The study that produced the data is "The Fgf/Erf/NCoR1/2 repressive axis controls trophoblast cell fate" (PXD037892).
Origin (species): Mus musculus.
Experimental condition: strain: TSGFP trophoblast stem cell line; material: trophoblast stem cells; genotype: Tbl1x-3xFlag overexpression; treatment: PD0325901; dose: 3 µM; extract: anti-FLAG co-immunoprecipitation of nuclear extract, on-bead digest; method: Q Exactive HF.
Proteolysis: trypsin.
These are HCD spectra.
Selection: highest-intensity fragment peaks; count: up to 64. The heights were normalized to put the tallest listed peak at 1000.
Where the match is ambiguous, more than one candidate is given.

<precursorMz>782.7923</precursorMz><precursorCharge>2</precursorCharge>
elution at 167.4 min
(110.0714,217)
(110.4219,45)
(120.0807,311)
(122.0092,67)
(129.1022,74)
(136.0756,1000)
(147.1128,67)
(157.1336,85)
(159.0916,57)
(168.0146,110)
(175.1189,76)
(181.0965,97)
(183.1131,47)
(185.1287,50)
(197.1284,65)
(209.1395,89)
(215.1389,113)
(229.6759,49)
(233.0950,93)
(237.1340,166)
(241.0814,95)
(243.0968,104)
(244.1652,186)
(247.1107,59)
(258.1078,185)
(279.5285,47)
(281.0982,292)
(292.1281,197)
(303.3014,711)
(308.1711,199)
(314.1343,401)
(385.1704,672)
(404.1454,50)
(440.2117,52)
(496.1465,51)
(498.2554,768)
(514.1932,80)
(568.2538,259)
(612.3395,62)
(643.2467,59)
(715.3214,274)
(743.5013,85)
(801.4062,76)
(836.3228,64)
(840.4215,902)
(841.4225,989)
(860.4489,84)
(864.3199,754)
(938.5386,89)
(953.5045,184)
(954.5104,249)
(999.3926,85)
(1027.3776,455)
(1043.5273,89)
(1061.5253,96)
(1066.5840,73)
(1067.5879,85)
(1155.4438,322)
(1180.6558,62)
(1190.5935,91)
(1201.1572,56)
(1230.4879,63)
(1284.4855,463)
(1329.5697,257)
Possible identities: {"VAHMEFC[Methylthio]YQELC[Methylthio]": "99%"}
Intensity explained: 37% | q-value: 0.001 | Protein: Spectrin beta chain, non-erythrocytic 1 (Sptbn1, Q62261) | Protein's organism: Mus musculus | Measured neutral mass: 1563.570 Da | Peptide ends: one end was not made by the enzyme | Order not fixed by the main ion series: V1-H3, M4-E5
Fragment ions: 168.0146 [y1], 281.0982 [y2], 308.1711 [b3], 568.2538 [b5], 715.3214 [b6], 864.3199 [b7], 1027.3776 [b8], 514.1932 [b8++], 1155.4438 [b9], 1284.4855 [b10], 836.3228 [a7], 999.3926 [a8], 110.0714 [H immonium], 120.0807 [F immonium], 136.0756 [Y immonium]